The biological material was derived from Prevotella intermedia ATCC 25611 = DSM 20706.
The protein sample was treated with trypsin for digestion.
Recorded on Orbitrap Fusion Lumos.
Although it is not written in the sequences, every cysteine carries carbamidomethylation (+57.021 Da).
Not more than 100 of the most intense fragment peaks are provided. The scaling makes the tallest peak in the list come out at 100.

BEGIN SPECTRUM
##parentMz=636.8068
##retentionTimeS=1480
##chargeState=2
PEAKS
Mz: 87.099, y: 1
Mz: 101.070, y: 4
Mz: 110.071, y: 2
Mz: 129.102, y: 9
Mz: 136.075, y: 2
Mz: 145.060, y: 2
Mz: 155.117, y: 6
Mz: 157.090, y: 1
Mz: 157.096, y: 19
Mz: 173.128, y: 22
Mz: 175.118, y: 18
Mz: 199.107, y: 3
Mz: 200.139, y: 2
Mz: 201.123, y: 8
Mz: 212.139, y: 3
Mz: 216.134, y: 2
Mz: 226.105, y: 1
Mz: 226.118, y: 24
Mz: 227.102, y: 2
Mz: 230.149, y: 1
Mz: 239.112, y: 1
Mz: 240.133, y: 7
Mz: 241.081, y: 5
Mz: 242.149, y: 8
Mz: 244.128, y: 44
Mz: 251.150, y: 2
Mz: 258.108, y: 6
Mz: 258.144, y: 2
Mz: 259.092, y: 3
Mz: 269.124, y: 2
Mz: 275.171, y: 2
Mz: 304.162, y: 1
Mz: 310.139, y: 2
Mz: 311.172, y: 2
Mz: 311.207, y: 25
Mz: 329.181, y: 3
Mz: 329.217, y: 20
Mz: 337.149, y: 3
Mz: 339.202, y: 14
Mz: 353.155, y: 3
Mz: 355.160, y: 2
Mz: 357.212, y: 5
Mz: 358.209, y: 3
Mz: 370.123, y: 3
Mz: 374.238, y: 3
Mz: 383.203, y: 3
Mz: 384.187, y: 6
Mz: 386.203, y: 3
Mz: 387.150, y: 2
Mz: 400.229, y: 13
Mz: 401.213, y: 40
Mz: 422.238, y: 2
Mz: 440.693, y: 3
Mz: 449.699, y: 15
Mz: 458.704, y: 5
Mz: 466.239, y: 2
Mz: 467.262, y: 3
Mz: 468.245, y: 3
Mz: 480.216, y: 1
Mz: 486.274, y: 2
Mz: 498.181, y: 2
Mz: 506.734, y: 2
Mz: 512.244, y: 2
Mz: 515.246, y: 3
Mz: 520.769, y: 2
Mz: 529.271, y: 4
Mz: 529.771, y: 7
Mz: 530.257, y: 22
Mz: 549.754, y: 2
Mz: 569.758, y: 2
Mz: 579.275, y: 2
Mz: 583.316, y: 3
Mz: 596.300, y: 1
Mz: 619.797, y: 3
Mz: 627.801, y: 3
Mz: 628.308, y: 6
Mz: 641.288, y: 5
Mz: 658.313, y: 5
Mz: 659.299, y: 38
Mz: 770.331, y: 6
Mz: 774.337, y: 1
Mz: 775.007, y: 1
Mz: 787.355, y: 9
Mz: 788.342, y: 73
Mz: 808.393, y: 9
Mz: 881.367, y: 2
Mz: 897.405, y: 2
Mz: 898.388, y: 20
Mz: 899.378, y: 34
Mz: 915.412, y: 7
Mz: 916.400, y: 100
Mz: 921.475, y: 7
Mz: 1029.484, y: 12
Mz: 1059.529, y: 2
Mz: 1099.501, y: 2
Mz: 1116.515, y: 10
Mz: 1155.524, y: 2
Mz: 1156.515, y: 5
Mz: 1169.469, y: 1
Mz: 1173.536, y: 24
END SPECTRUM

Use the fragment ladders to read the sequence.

The precursor appears at m/z 636.8068 with charge 2+; its neutral mass is 1271.599 Da.

y ions, from the C-terminus, starting at water plus a proton (19.018):
y1 175.118: +156.100 = R
y2 304.162: +129.044 = possibly E
y3 401.213: +97.051 = P
y4 530.257: +129.044 = E
y5 659.299: +129.042 = E
y6 788.342: +129.043 = E
y7 916.400: +128.058 = Q
y8 1029.484: +113.084 = L/I
y9 1116.515: +87.031 = S
y10 1173.536: +57.021 = G
How far from the last y ion to MH+? 99.07 = V

b-ion series, N-terminus onward, starting at 1.007 (a proton):
b ion 157.096: +156.089 = perhaps R, or G + V (order unknown)
b ion 244.128: +87.032 = S
b ion 357.212: +113.084 = L/I

These singly charged ions give only part of the sequence: VGSLQEEEP<129.044>R. L = Leu or Ile.

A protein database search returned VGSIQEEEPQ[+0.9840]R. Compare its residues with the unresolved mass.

Q[+0.9840] accounts for the 129.044 gap (calc. 129.043).
The whole peptide comes to 1271.599 Da, against 1271.599 measured.

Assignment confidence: confident
Peak identities: 175.118 [y1]; 304.162 [y2]; 401.213 [y3]; 530.257 [y4]; 659.299 [y5]; 788.342 [y6]; 916.400 [y7]; 458.704 [y7²⁺]; 1029.484 [y8]; 515.246 [y8²⁺]; 1116.515 [y9]; 1173.536 [y10]; 157.096 [b2]; 244.128 [b3]; 357.212 [b4]; 383.203 [y3-H2O]; 384.187 [y3-NH3]; 512.244 [y4-H2O]; 641.288 [y5-H2O]; 770.331 [y6-H2O]; 898.388 [y7-H2O]; 899.378 [y7-NH3]; 449.699 [y7-H2O²⁺]; 506.734 [y8-NH3²⁺]; 549.754 [y9-H2O²⁺]; 1155.524 [y10-H2O]; 1156.515 [y10-NH3]; 226.118 [b3-H2O]; 339.202 [b4-H2O]; 467.262 [b5-H2O]; 468.245 [b5-NH3]; 596.300 [b6-H2O]; 129.102 [a2]; 216.134 [a3]; 329.217 [a4]; 627.801 [p-H2O²⁺]; 145.060 [int(GS)]; 173.128 [int(SI-CO)]; 199.107 [int(EP-CO)]; 201.123 [int(SI)]; 227.102 [int(EP)]; 240.133 [int(GSI-H2O)]; 241.081 [int(EE-H2O)]; 242.149 [int(IQ)]; 258.108 [int(QE)]; 258.144 [int(GSI)]; 259.092 [int(EE)]; 311.172 [int(SIQ-H2O)]; 329.181 [int(SIQ)]; 386.203 [int(GSIQ)]; 387.150 [int(QEE)]; 101.070 [Q immonium]